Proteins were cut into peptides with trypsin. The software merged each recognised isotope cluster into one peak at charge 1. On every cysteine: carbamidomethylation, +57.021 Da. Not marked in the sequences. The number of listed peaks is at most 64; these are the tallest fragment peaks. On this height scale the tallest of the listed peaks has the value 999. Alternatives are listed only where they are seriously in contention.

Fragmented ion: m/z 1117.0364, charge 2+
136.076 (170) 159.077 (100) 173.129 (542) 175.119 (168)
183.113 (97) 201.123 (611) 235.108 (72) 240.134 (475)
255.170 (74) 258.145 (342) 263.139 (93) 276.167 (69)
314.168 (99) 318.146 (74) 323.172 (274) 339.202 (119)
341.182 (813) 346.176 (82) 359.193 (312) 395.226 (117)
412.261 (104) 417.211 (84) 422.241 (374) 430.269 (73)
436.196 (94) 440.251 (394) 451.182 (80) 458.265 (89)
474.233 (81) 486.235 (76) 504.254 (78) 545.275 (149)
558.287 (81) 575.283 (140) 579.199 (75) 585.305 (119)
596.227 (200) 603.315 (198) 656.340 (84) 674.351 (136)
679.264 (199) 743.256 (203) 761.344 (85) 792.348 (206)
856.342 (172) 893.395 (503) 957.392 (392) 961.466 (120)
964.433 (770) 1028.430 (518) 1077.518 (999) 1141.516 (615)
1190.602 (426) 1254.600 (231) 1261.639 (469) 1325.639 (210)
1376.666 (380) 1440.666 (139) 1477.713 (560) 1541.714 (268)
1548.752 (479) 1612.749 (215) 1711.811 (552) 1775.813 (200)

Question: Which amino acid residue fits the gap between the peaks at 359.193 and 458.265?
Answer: A difference of 99.072 is observed; it matches valine (V), residue mass 99.068.

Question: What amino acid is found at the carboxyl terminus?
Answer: Arginine, R.

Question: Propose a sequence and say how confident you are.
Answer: TVGTVYATDAILATIM[+15.9949]CCTR
Chance of being right: 0.99

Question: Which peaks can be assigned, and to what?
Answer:
m/z 175.119: y1
m/z 276.167: y2
m/z 436.196: y3
m/z 596.227: y4
m/z 743.256: y5
m/z 856.342: y6
m/z 957.392: y7
m/z 1028.430: y8
m/z 1141.516: y9
m/z 1254.600: y10
m/z 1325.639: y11
m/z 1440.666: y12
m/z 1541.714: y13
m/z 1612.749: y14
m/z 1775.813: y15
m/z 201.123: b2
m/z 258.145: b3
m/z 359.193: b4
m/z 458.265: b5
m/z 579.199: y4-NH3
m/z 679.264: y5-CH4SO
m/z 792.348: y6-CH4SO
m/z 893.395: y7-CH4SO
m/z 964.433: y8-CH4SO
m/z 1077.518: y9-CH4SO
m/z 1190.602: y10-CH4SO
m/z 1261.639: y11-CH4SO
m/z 1376.666: y12-CH4SO
m/z 1477.713: y13-CH4SO
m/z 1548.752: y14-CH4SO
m/z 1711.811: y15-CH4SO
m/z 183.113: b2-H2O
m/z 240.134: b3-H2O
m/z 341.182: b4-H2O
m/z 440.251: b5-H2O
m/z 603.315: b6-H2O
m/z 674.351: b7-H2O
m/z 961.466: b10-H2O
m/z 173.129: a2
m/z 430.269: a5
m/z 159.077: internal GT
m/z 235.108: internal YA
m/z 263.139: internal VY
m/z 451.182: internal YATD
m/z 136.076: imm. Y